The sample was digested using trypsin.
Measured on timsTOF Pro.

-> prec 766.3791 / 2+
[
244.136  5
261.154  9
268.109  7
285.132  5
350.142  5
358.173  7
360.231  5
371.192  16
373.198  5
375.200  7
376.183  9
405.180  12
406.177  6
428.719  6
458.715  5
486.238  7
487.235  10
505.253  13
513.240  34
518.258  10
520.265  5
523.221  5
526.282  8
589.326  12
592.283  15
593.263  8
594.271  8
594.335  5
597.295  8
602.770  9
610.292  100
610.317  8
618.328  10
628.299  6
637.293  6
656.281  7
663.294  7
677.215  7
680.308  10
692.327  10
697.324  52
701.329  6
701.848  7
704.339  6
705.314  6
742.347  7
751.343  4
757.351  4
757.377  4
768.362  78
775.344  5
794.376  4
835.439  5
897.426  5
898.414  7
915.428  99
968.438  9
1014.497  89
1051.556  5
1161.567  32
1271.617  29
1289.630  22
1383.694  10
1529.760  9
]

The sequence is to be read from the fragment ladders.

At charge 2+, a precursor m/z of 766.3791 gives a neutral mass of 1530.744 Da.

The y series goes from the C-terminus, and its starting value is water plus a proton (19.018):
y2 261.154: +242.136 = tentatively E + L/I, or K + N, order unknown
y3 376.183: +115.029 = D
y4 513.240: +137.057 = H
y5 610.292: +97.052 = P
y6 697.324: +87.032 = S
y7 768.362: +71.038 = A
y8 915.428: +147.066 = F
y9 1014.497: +99.069 = V
y10 1161.567: +147.070 = F
y11 1289.630: +128.063 = Q
The whole peptide (MH+) lies 242.12 above the last y ion, matching tentatively E + L/I, or K + N, or N + Q, order unknown

Reading the b ions from the N-terminus, with a proton (1.007) as the start:
b(n) 371.192: +370.185 = an unassigned stretch
b(n) 518.258: +147.066 = F
b(n) 835.439: +317.181 = an unassigned stretch

Reading, N- to C-terminus: [242.12 Da]QFVFASPHD[242.136 Da] (unresolved stretches are given as masses).

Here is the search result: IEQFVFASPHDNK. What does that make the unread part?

- IE: calculated 242.127, observed 242.12
- NK: calculated 242.138, observed 242.136
The whole peptide comes to 1530.747 Da, against 1530.744 measured.

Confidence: very high, 99%
What each peak is:
610.29 → y5
915.43 → y8
1014.50 → y9
768.36 → y7
697.32 → y6
513.24 → y4
1161.57 → y10
1289.63 → y11
371.19 → b3
592.28 → y5-H2O
518.26 → b4
376.18 → y3
261.15 → y2
593.26 → y5-NH3
358.17 → y3-H2O
375.20 → int. QFV
701.33 → y12-NH3²⁺
350.14 → int. PHD
835.44 → b7
897.43 → y8-H2O
751.34 → y7-NH3
757.38 → prec-H2O²⁺